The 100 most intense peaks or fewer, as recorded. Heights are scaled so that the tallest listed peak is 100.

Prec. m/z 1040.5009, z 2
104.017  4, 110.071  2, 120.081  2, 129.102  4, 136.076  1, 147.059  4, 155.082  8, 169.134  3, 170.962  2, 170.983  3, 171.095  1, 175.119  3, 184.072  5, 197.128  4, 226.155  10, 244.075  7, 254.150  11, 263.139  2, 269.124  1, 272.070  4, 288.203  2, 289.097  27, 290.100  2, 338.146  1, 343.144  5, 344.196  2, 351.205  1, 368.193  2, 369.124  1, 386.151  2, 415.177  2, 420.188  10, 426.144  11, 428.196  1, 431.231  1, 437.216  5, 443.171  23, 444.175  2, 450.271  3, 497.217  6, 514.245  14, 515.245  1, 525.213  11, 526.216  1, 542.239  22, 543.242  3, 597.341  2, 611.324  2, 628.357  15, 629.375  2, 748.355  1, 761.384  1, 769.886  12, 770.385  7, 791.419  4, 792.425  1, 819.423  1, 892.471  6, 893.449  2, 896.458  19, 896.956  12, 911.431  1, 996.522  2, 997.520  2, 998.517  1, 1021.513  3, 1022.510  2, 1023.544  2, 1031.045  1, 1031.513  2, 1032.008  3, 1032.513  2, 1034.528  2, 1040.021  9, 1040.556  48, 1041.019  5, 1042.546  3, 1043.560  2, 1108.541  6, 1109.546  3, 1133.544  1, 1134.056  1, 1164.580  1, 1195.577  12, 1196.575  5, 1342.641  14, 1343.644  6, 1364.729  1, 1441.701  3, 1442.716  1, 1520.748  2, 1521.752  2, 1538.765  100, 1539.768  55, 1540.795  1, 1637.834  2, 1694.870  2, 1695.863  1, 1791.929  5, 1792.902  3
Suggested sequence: C[+71.0371]NPGVPVFSSETYPGWLR (medium, 70%); else none of these (very low, 30%)
Interpreted peaks:
imm(F) 120.08
imm(Y) 136.08
a1 147.06
PG internal 155.08
VP-28 internal 169.13
y1 175.12
VP internal 197.13
PGV internal 254.15
NPG internal 269.12
b2-17 272.07
y2 288.20
b2 289.10
b2 13C 290.10
PVF internal 344.20
PGVP internal 351.21
NPGV internal 368.19
b3-17 369.12
b3 386.15
a4 415.18
b4-17 426.14
PVFS internal 431.23
b4 443.17
b4 13C 444.18
PGVPV internal 450.27
a5 514.25
a5 13C 515.25
b5-17 525.21
b5-17 13C 526.22
b5 542.24
b5 13C 543.24
PGVPVF internal 597.34
y5 628.36
y13^2 769.89
y13^2 13C 770.39
y6 791.42
y6 13C 792.43
y14^2 819.42
y7 892.47
y16^2 896.46
y16^2 13C 896.96
y8 1021.51
y8 13C 1022.51
y9 1108.54
y9 13C 1109.55
y10 1195.58
y10 13C 1196.58
y11 1342.64
y11 13C 1343.64
y12 1441.70
y12 13C 1442.72
y13-18 1520.75
y13-18 13C 1521.75
y13 1538.77
y13 13C 1539.77
y14 1637.83
y15 1694.87
y15 13C 1695.86

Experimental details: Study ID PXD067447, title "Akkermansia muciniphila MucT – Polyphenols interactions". Species: Akkermansia muciniphila ATCC BAA-835. Sample conditions: strain: MucT (ATCC BAA-835); material: cells; medium: basal medium; treatment: vehicle control; time: 12 h. Digested with trypsin. Spectra were recorded on Orbitrap Exploris 480 using HCD fragmentation.